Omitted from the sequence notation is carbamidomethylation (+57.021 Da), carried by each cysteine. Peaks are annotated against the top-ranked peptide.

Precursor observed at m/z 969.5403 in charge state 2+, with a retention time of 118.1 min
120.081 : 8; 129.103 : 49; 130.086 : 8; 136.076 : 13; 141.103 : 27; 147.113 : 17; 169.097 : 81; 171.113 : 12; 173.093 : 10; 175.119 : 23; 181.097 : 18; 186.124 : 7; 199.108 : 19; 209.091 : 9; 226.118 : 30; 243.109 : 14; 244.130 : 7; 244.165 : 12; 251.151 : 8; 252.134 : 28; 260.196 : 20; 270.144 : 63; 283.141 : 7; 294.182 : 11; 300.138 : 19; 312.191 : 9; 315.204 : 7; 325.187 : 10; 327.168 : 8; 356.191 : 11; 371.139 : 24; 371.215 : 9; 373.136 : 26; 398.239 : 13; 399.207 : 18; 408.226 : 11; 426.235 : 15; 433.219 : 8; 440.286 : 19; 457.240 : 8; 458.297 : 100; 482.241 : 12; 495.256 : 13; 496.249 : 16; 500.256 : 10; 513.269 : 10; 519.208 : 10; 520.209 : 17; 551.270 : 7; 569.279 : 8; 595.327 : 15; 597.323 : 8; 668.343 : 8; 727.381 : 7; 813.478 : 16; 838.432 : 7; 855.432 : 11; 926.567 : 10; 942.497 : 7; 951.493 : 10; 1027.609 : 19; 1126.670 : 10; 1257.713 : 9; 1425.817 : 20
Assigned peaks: 147.11 -> y1 +K, 260.20 -> y2 +L, 458.30 -> y4 +PT, 813.48 -> y7 +NQL, 926.57 -> y8 +I, 1027.61 -> y9 +T, 1126.67 -> y10 +V, 1257.71 -> y11 +M, 1425.82 -> y13 +PA, 244.13 -> b2 +DK, 513.27 -> b5 +PAT, 129.10 -> y1-H2O, 130.09 -> y1-NH3, 440.29 -> y4-H2O, 226.12 -> b2-H2O, 495.26 -> b5-H2O, 496.25 -> b5-NH3, 252.13 -> internal PAT-H2O, 270.14 -> internal PAT, 294.18 -> internal LPT-H2O, 300.14 -> internal PAM, 312.19 -> internal LPT, 356.19 -> internal INQ, 398.24 -> internal KPAT, 399.21 -> internal PAMV, 457.24 -> internal TINQ, 500.26 -> internal PAMVT, 569.28 -> internal PATPAM
Candidate: DKPATPAMVTINQLPTLK (0.99)
Modified residues: none; Monoisotopic mass: 1937.0656 Da; Precursor error: +0.2 ppm; Bond coverage: 10 of 17; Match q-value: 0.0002; Protein: Tail-specific protease (C-terminal-processing peptidase) (prc, B4ETI8); Position in protein: 24-41; Taxon: Proteus mirabilis; Residues the ladder does not order: D1-K2, P3-T5, P6-A7, N12-L14, P15-T16

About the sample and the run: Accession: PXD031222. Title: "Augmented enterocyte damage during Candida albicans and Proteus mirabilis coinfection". The study's record names Candida albicans and Proteus mirabilis HI4320. The peptides result from digestion with trypsin. Data acquired on Q Exactive HF.